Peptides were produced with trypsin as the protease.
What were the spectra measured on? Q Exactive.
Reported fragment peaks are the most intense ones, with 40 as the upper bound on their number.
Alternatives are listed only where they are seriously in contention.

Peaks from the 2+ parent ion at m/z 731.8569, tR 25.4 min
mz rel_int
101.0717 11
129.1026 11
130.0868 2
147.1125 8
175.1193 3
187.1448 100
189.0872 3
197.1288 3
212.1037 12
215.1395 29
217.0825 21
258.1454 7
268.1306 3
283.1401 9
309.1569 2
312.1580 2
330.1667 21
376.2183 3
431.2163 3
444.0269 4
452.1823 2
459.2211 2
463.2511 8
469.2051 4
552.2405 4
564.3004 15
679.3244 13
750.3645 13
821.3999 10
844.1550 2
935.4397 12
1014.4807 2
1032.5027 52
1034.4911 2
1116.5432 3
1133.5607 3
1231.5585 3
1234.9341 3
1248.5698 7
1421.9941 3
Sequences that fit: {"TLDTPNAADTSTQK": 0.99}
Mods: none
Chemical formula: C59H99N17O26
Precursor mass error: +3.1 ppm
Matched intensity: 93%
Source protein: Lon protease (lon, A0AA87NS96)
Position in protein: 14-27
Observed mass: 1461.699 Da
Interpreted peaks: immonium Q at 101.0717; y1-H2O at 129.1026; y1-NH3 at 130.0868; y1 at 147.1125; a2 at 187.1448; internal TS at 189.0872; b2-H2O at 197.1288; internal PN at 212.1037; b2 at 215.1395; internal DT at 217.0825; y2-NH3 at 258.1454; internal PNA at 283.1401; b3-H2O at 312.1580; b3 at 330.1667; y3 at 376.2183; b4 at 431.2163; y9-H2O++ at 459.2211; y4 at 463.2511; internal PNAAD at 469.2051; y5 at 564.3004; y6 at 679.3244; y7 at 750.3645; y8 at 821.3999; y9 at 935.4397; y10-H2O at 1014.4807; y10 at 1032.5027; y11 at 1133.5607; y12-NH3 at 1231.5585; y12 at 1248.5698